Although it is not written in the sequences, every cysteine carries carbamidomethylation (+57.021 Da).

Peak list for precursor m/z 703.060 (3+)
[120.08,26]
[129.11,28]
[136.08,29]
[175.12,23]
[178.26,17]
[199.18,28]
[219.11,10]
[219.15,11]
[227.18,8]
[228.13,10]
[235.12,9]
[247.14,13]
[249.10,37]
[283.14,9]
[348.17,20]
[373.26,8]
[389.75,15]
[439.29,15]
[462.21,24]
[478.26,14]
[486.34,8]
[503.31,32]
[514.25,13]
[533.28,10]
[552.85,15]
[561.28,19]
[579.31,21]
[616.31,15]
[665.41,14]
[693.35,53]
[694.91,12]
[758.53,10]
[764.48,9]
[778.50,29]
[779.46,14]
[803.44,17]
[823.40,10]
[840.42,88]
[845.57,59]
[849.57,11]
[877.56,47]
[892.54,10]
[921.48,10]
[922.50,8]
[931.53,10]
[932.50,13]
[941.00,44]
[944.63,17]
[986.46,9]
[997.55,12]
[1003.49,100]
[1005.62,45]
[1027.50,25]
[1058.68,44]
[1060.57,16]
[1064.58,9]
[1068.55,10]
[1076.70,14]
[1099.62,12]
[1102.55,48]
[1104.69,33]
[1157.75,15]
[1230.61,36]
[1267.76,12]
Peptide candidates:
  IIGRPQLVQVYFNTTTTR (99%)
Modified residues: none
Theoretical neutral mass: 2106.1586 Da
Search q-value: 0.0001
Observed mass: 2106.158 Da
Peak labels: 175.12 y1, 478.26 y4, 579.31 y5, 693.35 y6, 840.42 y7, 1003.49 y8, 1102.55 y9, 1230.61 y10, 941.00 y16++, 997.55 y17++, 227.18 b2, 665.41 b6, 778.50 b7, 389.75 b7++, 877.56 b8, 439.29 b8++, 1005.62 b9, 503.31 b9++, 1104.69 b10, 552.85 b10++, 1267.76 b11, 823.40 y7-NH3, 986.46 y8-NH3, 932.50 y16-NH3++, 199.18 a2, 849.57 a8, 1076.70 a10, 228.13 internal VQ, 120.08 imm F, 136.08 imm Y

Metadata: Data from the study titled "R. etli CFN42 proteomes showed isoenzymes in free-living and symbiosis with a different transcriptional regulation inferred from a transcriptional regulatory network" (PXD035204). The sample is from Rhizobium etli CFN 42. Cleavage enzyme: trypsin. Setup: LTQ, HCD.